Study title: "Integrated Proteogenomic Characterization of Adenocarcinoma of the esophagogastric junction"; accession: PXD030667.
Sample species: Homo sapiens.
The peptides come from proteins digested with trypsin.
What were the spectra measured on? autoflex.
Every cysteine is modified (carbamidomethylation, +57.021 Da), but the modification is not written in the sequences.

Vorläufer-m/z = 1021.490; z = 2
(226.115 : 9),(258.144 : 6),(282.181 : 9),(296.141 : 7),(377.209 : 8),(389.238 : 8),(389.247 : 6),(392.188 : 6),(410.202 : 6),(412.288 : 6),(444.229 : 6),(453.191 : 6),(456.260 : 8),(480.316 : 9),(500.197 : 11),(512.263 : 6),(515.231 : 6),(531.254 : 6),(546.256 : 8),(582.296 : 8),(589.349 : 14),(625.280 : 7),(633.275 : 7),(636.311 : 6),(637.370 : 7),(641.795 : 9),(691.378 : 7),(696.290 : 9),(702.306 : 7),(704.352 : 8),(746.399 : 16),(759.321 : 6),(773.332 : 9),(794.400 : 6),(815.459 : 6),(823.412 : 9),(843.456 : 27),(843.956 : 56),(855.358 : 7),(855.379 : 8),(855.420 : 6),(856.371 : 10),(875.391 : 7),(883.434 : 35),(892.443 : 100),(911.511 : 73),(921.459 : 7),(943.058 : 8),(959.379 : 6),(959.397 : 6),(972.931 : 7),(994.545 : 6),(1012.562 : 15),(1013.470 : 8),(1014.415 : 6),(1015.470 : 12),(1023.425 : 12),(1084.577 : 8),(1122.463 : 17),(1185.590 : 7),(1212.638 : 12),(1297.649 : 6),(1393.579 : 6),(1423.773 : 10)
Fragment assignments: 389.238 (y3); 589.349 (y5); 911.511 (y8); 1012.562 (y9); 1212.638 (y11); 892.443 (y16^2); 453.191 (b4); 959.379 (b8); 258.144 (y2-H2O); 994.545 (y9-H2O); 746.399 (y14-H3PO4^2); 843.456 (y16-H3PO4^2); 883.434 (y16-H2O^2); 226.115 (internal PQ); 410.202 (internal PPQS)
Suggested sequence: EEPPS(+79.97)PIEATPPQSLLEK, probable
Mods: phosphorylation on S5
Molecular formula: C87H141N20O34P
Calculated mass: 2040.9657 Da
Explained intensity: 44%
Bonds covered: 8 of 17
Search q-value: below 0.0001
Organism: Homo sapiens
Order not fixed by the main ion series: S5-I7, P11-Q13, S14-L15, L16-K18